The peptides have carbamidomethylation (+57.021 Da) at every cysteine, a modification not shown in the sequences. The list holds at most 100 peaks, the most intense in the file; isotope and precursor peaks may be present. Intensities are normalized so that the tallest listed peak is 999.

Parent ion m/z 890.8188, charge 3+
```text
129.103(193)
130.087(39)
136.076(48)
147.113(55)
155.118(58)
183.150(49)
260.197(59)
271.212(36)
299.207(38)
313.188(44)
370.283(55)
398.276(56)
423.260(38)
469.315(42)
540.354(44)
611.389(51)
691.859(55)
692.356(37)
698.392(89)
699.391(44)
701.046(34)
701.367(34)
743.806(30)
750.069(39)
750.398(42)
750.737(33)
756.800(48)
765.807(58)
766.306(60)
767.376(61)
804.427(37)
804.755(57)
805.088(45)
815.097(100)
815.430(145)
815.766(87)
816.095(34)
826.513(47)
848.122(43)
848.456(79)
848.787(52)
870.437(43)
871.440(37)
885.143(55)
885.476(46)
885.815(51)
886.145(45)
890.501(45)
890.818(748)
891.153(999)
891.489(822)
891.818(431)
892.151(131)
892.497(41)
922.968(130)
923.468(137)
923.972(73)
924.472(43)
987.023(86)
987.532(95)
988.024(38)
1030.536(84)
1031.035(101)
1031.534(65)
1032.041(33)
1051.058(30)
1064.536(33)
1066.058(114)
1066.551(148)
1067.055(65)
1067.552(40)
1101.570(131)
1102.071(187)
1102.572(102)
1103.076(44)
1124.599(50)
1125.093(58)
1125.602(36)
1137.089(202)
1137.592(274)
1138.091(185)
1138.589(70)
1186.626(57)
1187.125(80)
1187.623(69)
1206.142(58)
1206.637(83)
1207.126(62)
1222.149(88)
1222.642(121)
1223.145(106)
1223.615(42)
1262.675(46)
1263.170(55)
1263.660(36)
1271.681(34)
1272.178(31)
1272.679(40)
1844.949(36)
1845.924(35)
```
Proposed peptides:
  KVAVAAASKPHVEIRQDGDQFYIK - 99%
Modified residues: none
Elemental formula: C120H192N34O35
Mass error: +2.1 ppm
Intensity explained: 88%
Bond coverage: 15 of 23
Precursor neutral mass: 2669.435 Da
Peak identities: parent 3+ iso1 = 891.15; parent 3+ iso2 = 891.49; parent 3+ = 890.82; parent 3+ iso3 = 891.82; y20 2+ iso1 = 1137.59; y20 2+ = 1137.09; y1-H2O = 129.10; y19 2+ iso1 = 1102.07; y20 2+ iso2 = 1138.09; y18 2+ iso1 = 1066.55; y22 3+ iso1 = 815.43; y15 2+ iso1 = 923.47; y19 2+ = 1101.57; y15 2+ = 922.97; y22 2+ iso1 = 1222.64; y18 2+ = 1066.06; y22 2+ iso2 = 1223.15; y19 2+ iso2 = 1102.57; y17 2+ iso1 = 1031.04; y22 3+ = 815.10; b19 2+ iso1 = 987.53; y5 = 698.39; y22 2+ = 1222.15; y22 3+ iso2 = 815.77; b19 2+ = 987.02; y17 2+ = 1030.54; b22 2+ iso1 = 1206.64; y21 2+ iso1 = 1187.13; y23 3+ iso1 = 848.46; y15 2+ iso2 = 923.97; y20 2+ iso3 = 1138.59; y21 2+ iso2 = 1187.62; y17 2+ iso2 = 1031.53; y18 2+ iso2 = 1067.06; y2 = 260.20; b22 2+ = 1206.14; b21 2+ iso1 = 1125.09; y21 2+ = 1186.63; b4 = 398.28; b23 2+ iso1 = 1263.17; y11 2+ = 691.86; parent-NH3 3+ = 885.14; a4 = 370.28; y1 = 147.11; y23 3+ iso2 = 848.79; parent-NH3 3+ iso2 = 885.82; b7 = 611.39; b21 2+ = 1124.60; Imm-Y = 136.08; b9 = 826.51; b23 2+ = 1262.68; parent-NH3 3+ iso1 = 885.48; parent-NH3 3+ iso3 = 886.15; internal-SKP = 313.19; b6 = 540.35; y19 2+ iso3 = 1103.08; y5 iso1 = 699.39; y23 3+ = 848.12; y15 2+ iso3 = 924.47; y7 = 870.44; b5 = 469.32; y23 2+ iso2 = 1272.68; y18 2+ iso3 = 1067.55; y1-NH3 = 130.09; b3 = 299.21; y3 = 423.26; y7 iso1 = 871.44; y11 2+ iso1 = 692.36; a3 = 271.21; b21 2+ iso2 = 1125.60; y15 = 1844.95; y23 2+ = 1271.68; y22 3+ iso3 = 816.10; y17 2+ iso3 = 1032.04; y23 2+ iso1 = 1272.18; b20 2+ = 1051.06

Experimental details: Material from Homo sapiens was analysed. The sample was digested using trypsin. Fragmentation method: HCD.